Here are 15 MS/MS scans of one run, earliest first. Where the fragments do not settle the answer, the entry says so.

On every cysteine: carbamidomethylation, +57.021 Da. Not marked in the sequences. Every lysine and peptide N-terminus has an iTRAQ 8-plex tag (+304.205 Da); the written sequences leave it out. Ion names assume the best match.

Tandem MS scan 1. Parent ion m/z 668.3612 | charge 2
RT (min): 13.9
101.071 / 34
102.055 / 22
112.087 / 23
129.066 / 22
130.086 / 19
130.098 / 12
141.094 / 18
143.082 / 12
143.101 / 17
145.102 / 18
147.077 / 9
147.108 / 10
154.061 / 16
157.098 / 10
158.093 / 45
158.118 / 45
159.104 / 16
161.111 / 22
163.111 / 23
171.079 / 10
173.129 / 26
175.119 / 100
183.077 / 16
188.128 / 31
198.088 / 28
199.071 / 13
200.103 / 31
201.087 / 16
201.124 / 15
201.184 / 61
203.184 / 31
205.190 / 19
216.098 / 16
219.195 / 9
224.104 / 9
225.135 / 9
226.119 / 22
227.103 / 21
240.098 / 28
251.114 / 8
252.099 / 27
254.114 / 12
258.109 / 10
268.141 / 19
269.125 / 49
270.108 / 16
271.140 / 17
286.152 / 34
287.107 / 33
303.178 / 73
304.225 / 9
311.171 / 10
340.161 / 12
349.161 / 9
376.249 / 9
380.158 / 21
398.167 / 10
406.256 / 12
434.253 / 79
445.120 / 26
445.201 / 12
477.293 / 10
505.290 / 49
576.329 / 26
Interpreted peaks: y(1)+ +R at 175.119, y(2)+ +Q at 303.178, b(1)+ +E at 434.253, b(2)+ +A at 505.290, b(3)+ +A at 576.329, y(1)-NH3+ at 158.093, y(2)-NH3+ at 286.152, a(1)+ at 406.256, a(2)+ at 477.293, int AAQ at 271.140, immonium Q at 101.071, immonium E at 102.055, immonium R-NH3 at 112.087
Candidate: EAAQSIEQR (99%)
Chemical formula: C48[13C]7H94N17[15N]O20; Precursor error: -1.4 ppm; Intensity explained: 35%; Order not shown by the fragments: Q4-E7

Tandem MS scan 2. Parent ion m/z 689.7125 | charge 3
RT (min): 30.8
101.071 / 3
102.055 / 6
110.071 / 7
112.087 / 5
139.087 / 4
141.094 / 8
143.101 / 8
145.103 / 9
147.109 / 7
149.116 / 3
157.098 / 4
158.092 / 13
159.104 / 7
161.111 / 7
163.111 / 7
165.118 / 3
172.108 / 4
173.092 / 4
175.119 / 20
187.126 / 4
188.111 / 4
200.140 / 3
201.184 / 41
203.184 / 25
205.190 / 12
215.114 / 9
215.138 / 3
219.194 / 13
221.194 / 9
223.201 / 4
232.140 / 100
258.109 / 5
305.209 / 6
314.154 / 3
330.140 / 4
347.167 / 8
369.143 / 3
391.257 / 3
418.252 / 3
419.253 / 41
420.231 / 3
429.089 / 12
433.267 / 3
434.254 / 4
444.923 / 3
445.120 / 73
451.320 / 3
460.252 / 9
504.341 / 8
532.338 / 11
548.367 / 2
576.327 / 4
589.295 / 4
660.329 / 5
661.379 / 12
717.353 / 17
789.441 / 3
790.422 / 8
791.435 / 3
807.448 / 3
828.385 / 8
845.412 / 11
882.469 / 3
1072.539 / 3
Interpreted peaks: y(1)+ +R at 175.119, y(2)+ +G at 232.140, y(3)+ +D at 347.167, y(4)+ +I at 460.252, y(5)+ +E at 589.295, y(6)+ +A at 660.329, y(7)+ +G at 717.353, y(8)+ +Q at 845.412, b(1)+ +N at 419.253, b(2)+ +L at 532.338, b(3)+ +E at 661.379, b(4)+ +E at 790.422, y(1)-NH3+ at 158.092, y(2)-NH3+ at 215.114, y(3)-NH3+ at 330.140, y(8)-NH3+ at 828.385, a(1)+ at 391.257, a(2)+ at 504.341, int GAE at 258.109, immonium Q at 101.071, immonium E at 102.055, immonium R-NH3 at 112.087, intact tag at 305.209, b(4)+ M+1 at 791.435
Candidate: NLEEKQGAEIDGR (99%)
Chemical formula: C73[13C]14H147N25[15N]2O30; Precursor error: -2.9 ppm; Intensity explained: 49%; Order not shown by the fragments: none

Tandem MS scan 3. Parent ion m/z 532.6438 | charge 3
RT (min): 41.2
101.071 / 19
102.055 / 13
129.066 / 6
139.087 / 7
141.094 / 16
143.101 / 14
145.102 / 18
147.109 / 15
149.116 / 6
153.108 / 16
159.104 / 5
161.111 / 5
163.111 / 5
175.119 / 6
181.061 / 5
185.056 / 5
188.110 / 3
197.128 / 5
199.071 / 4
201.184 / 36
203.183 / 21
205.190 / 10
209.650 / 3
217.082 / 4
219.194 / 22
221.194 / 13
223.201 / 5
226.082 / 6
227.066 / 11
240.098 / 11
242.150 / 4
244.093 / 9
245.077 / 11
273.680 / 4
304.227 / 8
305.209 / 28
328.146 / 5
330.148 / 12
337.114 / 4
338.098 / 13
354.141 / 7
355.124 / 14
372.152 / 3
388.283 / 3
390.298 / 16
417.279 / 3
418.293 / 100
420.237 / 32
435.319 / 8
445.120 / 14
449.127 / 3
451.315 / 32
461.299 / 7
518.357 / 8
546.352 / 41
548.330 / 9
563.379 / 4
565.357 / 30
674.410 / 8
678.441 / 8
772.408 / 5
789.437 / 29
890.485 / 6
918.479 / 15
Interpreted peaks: y(1)+ +K at 451.315, y(2)+ +N at 565.357, y(3)+ +L at 678.441, b(1)+ +L at 418.293, b(2)+ +Q at 546.352, b(3)+ +Q at 674.410, b(4)+ +D at 789.437, b(5)+ +E at 918.479, y(2)-NH3+ at 548.330, b(4)-NH3+ at 772.408, a(1)+ at 390.298, a(2)+ at 518.357, a(5)+ at 890.485, int QQD at 372.152, immonium Q at 101.071, immonium E at 102.055, intact tag at 305.209
Candidate: LQQDELNK (99%)
Chemical formula: C55[13C]14H118N18[15N]2O22; Precursor error: -2.8 ppm; Intensity explained: 45%; Order not shown by the fragments: none

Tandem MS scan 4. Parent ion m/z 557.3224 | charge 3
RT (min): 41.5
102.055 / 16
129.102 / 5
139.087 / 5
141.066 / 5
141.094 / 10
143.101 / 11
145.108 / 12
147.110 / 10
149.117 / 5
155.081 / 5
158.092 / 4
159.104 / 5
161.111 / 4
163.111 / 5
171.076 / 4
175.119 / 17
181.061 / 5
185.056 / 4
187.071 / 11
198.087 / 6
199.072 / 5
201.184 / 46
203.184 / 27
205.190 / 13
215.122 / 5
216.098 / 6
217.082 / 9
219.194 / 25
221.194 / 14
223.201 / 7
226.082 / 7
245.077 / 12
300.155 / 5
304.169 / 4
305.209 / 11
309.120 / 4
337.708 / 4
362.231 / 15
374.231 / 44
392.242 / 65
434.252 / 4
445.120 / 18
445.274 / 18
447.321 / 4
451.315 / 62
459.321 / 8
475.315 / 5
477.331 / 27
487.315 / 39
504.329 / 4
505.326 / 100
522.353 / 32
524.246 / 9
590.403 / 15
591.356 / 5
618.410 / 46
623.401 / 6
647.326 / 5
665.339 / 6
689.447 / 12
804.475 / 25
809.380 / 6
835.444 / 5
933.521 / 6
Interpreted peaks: y(1)+ +K at 451.315, y(2)+ +A at 522.353, y(3)+ +T at 623.401, b(1)+ +S at 392.242, b(2)+ +L at 505.326, b(3)+ +I at 618.410, b(4)+ +A at 689.447, b(5)+ +D at 804.475, b(6)+ +E at 933.521, b(2)-H2O+ at 487.315, a(2)+ at 477.331, int AD at 187.071, int NT-H2O at 198.087, int NT at 216.098, int DE-CO at 217.082, int DE at 245.077, int IAD at 300.155, immonium E at 102.055, intact tag at 305.209
Candidate: SLIADENTAK (98%)
Chemical formula: C58[13C]14H124N18[15N]2O24; Precursor error: -3.2 ppm; Intensity explained: 53%; From protein: RNA uridylyltransferase (Tut4, A0A8I6GFX3); Order not shown by the fragments: none

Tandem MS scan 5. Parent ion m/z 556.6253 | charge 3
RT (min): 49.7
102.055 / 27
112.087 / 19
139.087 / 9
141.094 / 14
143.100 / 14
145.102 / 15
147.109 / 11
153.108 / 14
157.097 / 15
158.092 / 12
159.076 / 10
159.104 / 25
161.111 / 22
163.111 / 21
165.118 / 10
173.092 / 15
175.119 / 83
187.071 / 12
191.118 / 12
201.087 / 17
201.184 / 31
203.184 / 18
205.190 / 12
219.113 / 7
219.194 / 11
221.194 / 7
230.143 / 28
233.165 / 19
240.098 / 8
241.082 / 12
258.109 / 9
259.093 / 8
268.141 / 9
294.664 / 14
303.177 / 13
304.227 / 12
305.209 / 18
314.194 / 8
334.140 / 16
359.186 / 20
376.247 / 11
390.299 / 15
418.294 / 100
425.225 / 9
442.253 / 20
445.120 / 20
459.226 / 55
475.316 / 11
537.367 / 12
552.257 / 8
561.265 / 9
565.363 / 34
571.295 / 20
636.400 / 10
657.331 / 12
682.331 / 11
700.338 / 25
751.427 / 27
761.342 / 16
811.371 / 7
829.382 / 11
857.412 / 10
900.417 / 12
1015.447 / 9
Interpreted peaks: y(1)+ +R at 175.119, y(3)++ +QR at 230.143, y(4)++ +E at 294.664, y(5)++ +E at 359.186, y(7)++ +AE at 459.226, y(9)++ +AD at 552.257, b(1)+ +L at 418.294, b(2)+ +F at 565.363, b(3)+ +A at 636.400, b(4)+ +D at 751.427, y(1)-NH3+ at 158.092, y(2)-NH3+ at 314.194, y(3)-NH3+ at 442.253, y(4)-NH3+ at 571.295, y(5)-NH3+ at 700.338, y(6)-NH3+ at 829.382, y(7)-NH3+ at 900.417, y(8)-NH3+ at 1015.447, a(1)+ at 390.299, a(2)+ at 537.367, int AD-CO at 159.076, int AE-CO at 173.092, int AD at 187.071, int FA-CO at 191.118, int AE at 201.087, int FA at 219.113, int EQ-H2O at 240.098, int EE-H2O at 241.082, int EQ at 258.109, int EE at 259.093, int FAD at 334.140, immonium E at 102.055, immonium R-NH3 at 112.087, intact tag at 305.209
Candidate: LFADAEEEQRR (99%)
Chemical formula: C64[13C]7H114N21[15N]O24; Precursor error: -2.4 ppm; Intensity explained: 63%; From protein: Vesicle-fusing ATPase (Nsf, Q9QUL6); Order not shown by the fragments: A5-E6, Q9-R10

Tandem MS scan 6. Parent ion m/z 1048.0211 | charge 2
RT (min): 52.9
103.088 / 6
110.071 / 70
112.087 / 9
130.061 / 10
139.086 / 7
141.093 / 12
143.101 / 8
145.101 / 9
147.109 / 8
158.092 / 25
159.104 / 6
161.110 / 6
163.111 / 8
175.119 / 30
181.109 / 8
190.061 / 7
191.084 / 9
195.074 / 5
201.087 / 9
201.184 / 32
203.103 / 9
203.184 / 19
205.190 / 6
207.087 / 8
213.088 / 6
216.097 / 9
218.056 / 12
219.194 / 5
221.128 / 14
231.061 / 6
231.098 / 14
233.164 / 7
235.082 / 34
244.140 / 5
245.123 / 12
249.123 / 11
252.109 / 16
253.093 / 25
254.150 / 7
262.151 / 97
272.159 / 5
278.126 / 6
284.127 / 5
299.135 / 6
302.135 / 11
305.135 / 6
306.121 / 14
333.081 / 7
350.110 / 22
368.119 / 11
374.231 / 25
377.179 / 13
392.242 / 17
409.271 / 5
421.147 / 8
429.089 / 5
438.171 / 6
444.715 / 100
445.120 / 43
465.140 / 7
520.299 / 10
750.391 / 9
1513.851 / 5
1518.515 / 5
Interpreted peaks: y(1)+ +R at 175.119, y(2)+ +S at 262.151, y(3)+ +D at 377.179, b(1)+ +S at 392.242, b(2)+ +Q at 520.299, b(4)+ +TE at 750.391, y(1)-NH3+ at 158.092, y(2)-H2O+ at 244.140, y(2)-NH3+ at 245.123, int AVT-H2O at 254.150, int AVT at 272.159, int TEA-H2O at 284.127, int TEA at 302.135, int HDD at 368.119, int ANHD at 438.171, immonium H at 110.071, immonium R-NH3 at 112.087
Candidate: SQTEAVTFLANHDDSR (90%)
Chemical formula: C81[13C]7H139N26[15N]O32; Precursor error: -0.4 ppm; Intensity explained: 36%; From protein: DNA polymerase delta interacting protein 2 (Poldip2, A0A8I6A984); Order not shown by the fragments: T3-E4, A5-D13

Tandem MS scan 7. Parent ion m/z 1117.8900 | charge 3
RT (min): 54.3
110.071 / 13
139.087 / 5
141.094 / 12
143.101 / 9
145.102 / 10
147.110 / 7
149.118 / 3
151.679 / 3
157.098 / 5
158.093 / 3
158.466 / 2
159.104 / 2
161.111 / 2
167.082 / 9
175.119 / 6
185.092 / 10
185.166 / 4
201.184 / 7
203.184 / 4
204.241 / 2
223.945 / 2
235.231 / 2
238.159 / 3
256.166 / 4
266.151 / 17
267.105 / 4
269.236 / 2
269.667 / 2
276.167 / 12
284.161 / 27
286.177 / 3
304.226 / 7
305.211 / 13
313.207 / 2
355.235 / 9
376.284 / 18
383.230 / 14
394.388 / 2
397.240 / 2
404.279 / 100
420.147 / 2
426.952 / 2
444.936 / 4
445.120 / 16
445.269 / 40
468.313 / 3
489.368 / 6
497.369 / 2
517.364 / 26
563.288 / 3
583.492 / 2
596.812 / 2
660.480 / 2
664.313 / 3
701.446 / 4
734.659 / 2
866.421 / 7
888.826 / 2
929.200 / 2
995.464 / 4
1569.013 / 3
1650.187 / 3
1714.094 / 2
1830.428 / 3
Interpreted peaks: y(1)+ +R at 175.119, y(2)+ +T at 276.167, y(5)+ +GTE at 563.288, y(6)+ +T at 664.313, y(8)+ +TT at 866.421, y(9)+ +E at 995.464, b(1)+ +V at 404.279, b(2)+ +I at 517.364, b(4)+ +PS at 701.446, y(1)-NH3+ at 158.093, a(1)+ at 376.284, a(2)+ at 489.368, int PS-CO at 157.098, int PS-H2O at 167.082, int PS at 185.092, int PSV-H2O at 266.151, int HE at 267.105, int PSV at 284.161, int SVV at 286.177, int PSVV at 383.230, int IPSV at 397.240, immonium H at 110.071, intact tag at 305.211
Candidate: VIPSVVIEPASNHEGEEHQETTTGTETR (90%)
Chemical formula: C134[13C]7H227N40[15N]O53; Precursor error: -1.5 ppm; Intensity explained: 61%; From protein: Amphiphysin (Amph, O08838); Order not shown by the fragments: P3-S4, V5-Q19, G24-E26

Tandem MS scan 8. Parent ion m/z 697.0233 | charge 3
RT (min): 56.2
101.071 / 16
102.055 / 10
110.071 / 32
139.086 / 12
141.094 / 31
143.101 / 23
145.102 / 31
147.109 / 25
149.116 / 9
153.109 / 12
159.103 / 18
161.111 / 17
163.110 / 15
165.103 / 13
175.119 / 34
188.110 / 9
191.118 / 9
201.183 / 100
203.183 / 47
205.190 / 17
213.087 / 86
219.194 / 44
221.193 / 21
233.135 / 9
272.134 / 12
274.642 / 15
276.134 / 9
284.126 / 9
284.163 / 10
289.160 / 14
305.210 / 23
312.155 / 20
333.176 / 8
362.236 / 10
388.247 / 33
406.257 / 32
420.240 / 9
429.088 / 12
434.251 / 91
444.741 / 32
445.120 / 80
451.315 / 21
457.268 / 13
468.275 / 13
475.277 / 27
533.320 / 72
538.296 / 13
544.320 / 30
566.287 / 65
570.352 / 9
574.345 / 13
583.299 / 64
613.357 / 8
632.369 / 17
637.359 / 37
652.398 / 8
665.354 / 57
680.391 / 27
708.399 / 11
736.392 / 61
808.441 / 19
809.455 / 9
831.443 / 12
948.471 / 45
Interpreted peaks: no assignments
Candidate: unidentified

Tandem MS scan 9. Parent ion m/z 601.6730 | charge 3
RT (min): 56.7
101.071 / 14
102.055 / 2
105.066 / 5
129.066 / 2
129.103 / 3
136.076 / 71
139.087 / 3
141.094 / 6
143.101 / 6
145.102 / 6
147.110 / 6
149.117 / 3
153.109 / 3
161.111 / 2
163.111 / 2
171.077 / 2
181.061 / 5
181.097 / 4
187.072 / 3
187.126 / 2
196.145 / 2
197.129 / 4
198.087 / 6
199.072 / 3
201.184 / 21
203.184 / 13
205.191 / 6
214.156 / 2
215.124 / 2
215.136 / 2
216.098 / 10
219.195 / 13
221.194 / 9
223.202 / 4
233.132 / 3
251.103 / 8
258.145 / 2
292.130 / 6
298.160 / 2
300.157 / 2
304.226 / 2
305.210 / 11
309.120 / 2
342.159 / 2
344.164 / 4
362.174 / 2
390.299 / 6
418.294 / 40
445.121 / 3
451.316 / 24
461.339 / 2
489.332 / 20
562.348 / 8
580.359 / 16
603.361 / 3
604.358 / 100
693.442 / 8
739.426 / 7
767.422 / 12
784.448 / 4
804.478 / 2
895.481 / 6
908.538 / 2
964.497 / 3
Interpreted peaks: y(1)+ +K at 451.316, y(2)+ +E at 580.359, y(3)+ +L at 693.442, y(5)+ +SQ at 908.538, b(1)+ +L at 418.294, b(2)+ +A at 489.332, b(3)+ +D at 604.358, b(4)+ +Y at 767.422, b(5)+ +Q at 895.481, y(2)-H2O+ at 562.348, y(4)-NH3+ at 804.478, b(6)-H2O+ at 964.497, a(1)+ at 390.299, a(2)+ at 461.339, a(4)+ at 739.426, int AD at 187.072, int QS-H2O at 198.087, int QS at 216.098, int YQ at 292.130, immonium Q at 101.071, immonium E at 102.055, immonium Y at 136.076, intact tag at 305.210
Candidate: LADYQSQLEK (99%)
Chemical formula: C66[13C]14H131N19[15N]2O25; Precursor error: -3.5 ppm; Intensity explained: 68%; From protein: Utrophin (Utrn, G3V7L1); Order not shown by the fragments: S6-Q7

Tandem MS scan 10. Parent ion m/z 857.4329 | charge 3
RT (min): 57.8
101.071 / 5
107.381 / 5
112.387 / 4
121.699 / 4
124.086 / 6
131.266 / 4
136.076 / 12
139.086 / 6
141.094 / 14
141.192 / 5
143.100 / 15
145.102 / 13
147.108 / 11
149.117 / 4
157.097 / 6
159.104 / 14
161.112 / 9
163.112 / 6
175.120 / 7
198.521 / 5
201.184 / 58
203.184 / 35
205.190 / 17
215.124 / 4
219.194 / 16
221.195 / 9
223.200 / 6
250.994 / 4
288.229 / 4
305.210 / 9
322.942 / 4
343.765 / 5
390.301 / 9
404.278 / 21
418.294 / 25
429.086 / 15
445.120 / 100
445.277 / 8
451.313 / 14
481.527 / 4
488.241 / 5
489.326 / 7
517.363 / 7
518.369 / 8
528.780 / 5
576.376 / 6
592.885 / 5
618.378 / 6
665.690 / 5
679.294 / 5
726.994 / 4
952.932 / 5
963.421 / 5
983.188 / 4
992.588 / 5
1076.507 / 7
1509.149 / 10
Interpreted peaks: no assignments
Candidate: no peptide assigned

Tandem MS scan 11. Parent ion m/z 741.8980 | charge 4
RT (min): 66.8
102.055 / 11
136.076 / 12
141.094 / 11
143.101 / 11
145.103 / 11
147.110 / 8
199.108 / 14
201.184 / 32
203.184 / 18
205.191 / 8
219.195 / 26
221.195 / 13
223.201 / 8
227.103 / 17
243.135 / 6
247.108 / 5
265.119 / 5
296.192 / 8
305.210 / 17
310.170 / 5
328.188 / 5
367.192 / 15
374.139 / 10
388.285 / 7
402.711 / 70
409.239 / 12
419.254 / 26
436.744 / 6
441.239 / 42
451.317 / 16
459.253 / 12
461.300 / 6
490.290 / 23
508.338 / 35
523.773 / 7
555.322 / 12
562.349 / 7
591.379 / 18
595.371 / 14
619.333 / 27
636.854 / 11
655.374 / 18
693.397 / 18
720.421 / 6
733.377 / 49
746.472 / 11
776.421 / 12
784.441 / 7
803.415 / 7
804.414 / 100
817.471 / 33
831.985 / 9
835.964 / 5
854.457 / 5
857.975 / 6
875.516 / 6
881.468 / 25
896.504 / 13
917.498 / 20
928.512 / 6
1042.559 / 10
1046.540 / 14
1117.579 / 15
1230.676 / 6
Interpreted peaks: y(1)+ +K at 451.317, y(2)+ +G at 508.338, y(3)+ +M[Oxidation] at 655.374, y(3)++ at 328.188, y(5)+ +PE at 881.468, y(5)++ at 441.239, b(1)+ +N at 419.254, b(2)+ +A at 490.290, b(3)+ +E at 619.333, b(4)+ +N at 733.377, b(5)+ +A at 804.414, b(6)+ +I at 917.498, b(7)+ +E at 1046.540, b(8)+ +A at 1117.579, b(10)++ +LK at 831.985, b(11)++ +E at 896.504, b(13)++ +YE at 1042.559, y(3)-CH4SO+ at 591.379, y(3)-CH4SO++ at 296.192, y(4)-CH4SO+ at 720.421, y(5)-CH4SO+ at 817.471, y(5)-CH4SO++ at 409.239, a(5)+ at 776.421, int EP-CO at 199.108, int EP at 227.103, int IE at 243.135, int PEM[Oxidation] at 374.139, int KE at 562.349, int EALK at 746.472, int KEYE at 854.457, immonium E at 102.055, immonium Y at 136.076, intact tag at 305.210
Candidate: NAENAIEALKEYEPEM[Oxidation]GK (99%)
Chemical formula: C108[13C]21H210N31[15N]3O42S; Precursor error: -1.7 ppm; Intensity explained: 63%; Order not shown by the fragments: L9-K10, Y12-E13, P14-E15

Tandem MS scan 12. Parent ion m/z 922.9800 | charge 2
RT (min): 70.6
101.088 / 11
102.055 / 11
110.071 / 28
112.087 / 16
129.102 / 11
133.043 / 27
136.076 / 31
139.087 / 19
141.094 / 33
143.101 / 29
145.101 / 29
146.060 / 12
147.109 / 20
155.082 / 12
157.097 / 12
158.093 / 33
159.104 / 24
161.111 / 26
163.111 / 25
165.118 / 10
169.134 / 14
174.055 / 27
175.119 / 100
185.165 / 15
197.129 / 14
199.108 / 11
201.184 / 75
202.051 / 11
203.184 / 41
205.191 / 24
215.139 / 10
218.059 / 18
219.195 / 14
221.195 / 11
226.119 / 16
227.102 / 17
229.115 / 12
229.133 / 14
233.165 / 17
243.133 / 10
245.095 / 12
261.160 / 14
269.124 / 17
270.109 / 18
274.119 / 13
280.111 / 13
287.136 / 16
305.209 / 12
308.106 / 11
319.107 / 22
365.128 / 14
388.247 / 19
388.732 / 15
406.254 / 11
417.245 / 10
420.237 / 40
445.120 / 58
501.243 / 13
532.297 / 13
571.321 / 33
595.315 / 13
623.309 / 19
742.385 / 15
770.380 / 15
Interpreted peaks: y(1)+ +R at 175.119, y(3)+ +LE at 417.245, b(1)+ +T at 406.254, b(3)+ +GC at 623.309, b(4)+ +F at 770.380, y(1)-NH3+ at 158.093, y(2)-NH3+ at 287.136, y(5)-CH4SO+ at 571.321, a(3)+ at 595.315, a(4)+ at 742.385, immonium E at 102.055, immonium R-NH3 at 112.087, immonium C(cam) at 133.043, intact tag at 305.209
Candidate: TGCFIVIDAM[Oxidation]LER (90%)
Chemical formula: C73[13C]7H133N20[15N]O24S2; Precursor error: -1.3 ppm; Intensity explained: 25%; Order not shown by the fragments: G2-C3, I5-M10, L11-E12

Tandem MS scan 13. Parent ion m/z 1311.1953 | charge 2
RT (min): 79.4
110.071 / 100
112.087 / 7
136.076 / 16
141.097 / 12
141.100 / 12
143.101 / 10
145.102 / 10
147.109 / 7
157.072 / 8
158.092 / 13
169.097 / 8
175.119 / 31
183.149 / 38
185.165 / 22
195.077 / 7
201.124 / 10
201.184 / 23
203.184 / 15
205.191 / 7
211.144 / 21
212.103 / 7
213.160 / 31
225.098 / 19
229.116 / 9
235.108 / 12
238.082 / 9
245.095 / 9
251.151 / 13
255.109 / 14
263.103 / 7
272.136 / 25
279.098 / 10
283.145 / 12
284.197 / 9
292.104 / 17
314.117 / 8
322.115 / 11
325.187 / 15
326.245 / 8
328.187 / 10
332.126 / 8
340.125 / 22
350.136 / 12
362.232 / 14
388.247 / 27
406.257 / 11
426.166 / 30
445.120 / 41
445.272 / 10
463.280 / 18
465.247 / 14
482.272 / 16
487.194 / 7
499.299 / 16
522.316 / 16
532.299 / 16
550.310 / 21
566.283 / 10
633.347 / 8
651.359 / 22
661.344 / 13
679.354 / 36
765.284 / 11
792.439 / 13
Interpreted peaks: y(1)+ +R at 175.119, y(4)+ +PLN at 499.299, b(1)+ +T at 406.257, b(2)+ +G at 463.280, b(3)+ +S at 550.310, b(4)+ +E at 679.354, b(5)+ +I at 792.439, y(1)-NH3+ at 158.092, y(2)-NH3+ at 272.136, y(4)-NH3+ at 482.272, b(2)-H2O+ at 445.272, b(3)-H2O+ at 532.299, b(4)-H2O+ at 661.344, a(3)+ at 522.316, a(4)+ at 651.359, int LVA at 284.197, int HSD-H2O at 322.115, int PLN at 325.187, int IVL at 326.245, int DIV at 328.187, int SDF-H2O at 332.126, int HSD at 340.125, int SDF at 350.136, int DFY at 426.166, int HSDF at 487.194, immonium H at 110.071, immonium R-NH3 at 112.087, immonium Y at 136.076
Candidate: TGSEIHSDFYDIVLVAAPLNR (90%)
Chemical formula: C111[13C]7H185N30[15N]O36; Precursor error: -1.6 ppm; Intensity explained: 51%; From protein: Prenylcysteine oxidase 1 (Pcyox1, Q99ML5); Order not shown by the fragments: H6-A17, P18-N20

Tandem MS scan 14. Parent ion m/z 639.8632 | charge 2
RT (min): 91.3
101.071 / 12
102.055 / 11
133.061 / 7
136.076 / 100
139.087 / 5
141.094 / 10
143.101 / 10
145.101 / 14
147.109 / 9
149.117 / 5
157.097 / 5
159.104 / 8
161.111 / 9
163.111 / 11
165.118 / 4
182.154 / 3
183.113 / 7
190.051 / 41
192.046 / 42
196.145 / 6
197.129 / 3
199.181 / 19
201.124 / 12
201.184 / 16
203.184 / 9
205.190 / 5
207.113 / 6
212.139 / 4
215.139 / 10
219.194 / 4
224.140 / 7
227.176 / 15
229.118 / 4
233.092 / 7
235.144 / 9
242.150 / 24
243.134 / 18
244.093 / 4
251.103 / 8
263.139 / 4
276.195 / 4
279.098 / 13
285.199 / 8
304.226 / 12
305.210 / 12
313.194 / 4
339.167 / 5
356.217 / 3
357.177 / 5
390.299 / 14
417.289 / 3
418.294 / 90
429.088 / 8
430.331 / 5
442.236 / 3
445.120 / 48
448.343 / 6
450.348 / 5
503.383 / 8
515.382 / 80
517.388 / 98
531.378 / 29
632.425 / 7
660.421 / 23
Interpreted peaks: no assignments
Candidate: no peptide assigned

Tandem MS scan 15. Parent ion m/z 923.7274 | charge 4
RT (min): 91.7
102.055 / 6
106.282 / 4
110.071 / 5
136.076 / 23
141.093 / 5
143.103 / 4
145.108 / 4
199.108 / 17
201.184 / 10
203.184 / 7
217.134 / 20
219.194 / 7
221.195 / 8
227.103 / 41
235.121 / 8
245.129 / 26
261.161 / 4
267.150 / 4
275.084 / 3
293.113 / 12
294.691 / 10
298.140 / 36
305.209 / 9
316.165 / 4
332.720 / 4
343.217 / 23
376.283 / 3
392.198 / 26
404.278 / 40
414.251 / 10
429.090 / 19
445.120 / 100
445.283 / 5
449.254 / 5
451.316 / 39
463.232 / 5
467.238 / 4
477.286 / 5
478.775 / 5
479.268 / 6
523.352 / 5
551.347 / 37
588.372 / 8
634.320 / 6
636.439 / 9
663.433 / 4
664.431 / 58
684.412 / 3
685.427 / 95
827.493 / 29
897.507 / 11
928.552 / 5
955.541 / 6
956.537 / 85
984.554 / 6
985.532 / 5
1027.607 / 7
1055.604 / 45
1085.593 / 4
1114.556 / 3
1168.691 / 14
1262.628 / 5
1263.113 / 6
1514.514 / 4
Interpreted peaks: y(1)+ +K at 451.316, y(2)+ +H at 588.372, y(2)++ at 294.691, y(3)+ +P at 685.427, y(3)++ at 343.217, y(5)+ +PD at 897.507, y(5)++ at 449.254, y(7)+ +TS at 1085.593, b(1)+ +V at 404.278, b(2)+ +F at 551.347, b(3)+ +L at 664.431, b(4)+ +Y at 827.493, b(5)+ +E at 956.537, b(6)+ +V at 1055.604, b(7)+ +I at 1168.691, a(1)+ at 376.283, a(2)+ at 523.352, a(3)+ at 636.439, a(5)+ at 928.552, a(6)+ at 1027.607, int PE-CO at 199.108, int PF-CO at 217.134, int PE at 227.103, int PH at 235.121, int PF at 245.129, int FL at 261.161, int CN at 275.084, int YE at 293.113, int PEA at 298.140, int APF at 316.165, int PFF at 392.198, int APFF at 463.232, int PFFLE at 634.320, immonium E at 102.055, immonium H at 110.071, immonium Y at 136.076, intact tag at 305.209
Candidate: VFLYEVIPEAPFFLECNSFTSPDPHK (99%)
Chemical formula: C160[13C]14H255N37[15N]2O47S; Precursor error: -2.4 ppm; Intensity explained: 75%; Order not shown by the fragments: P8-F19, T20-S21, P22-D23

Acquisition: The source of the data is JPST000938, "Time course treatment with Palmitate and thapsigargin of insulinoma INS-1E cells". Biological source: Rattus rattus. Experimental condition: material: INS-1E insulinoma cells; strain: INS-1E. Proteins were digested with trypsin. Which instrument and fragmentation? LTQ Orbitrap Velos and HCD.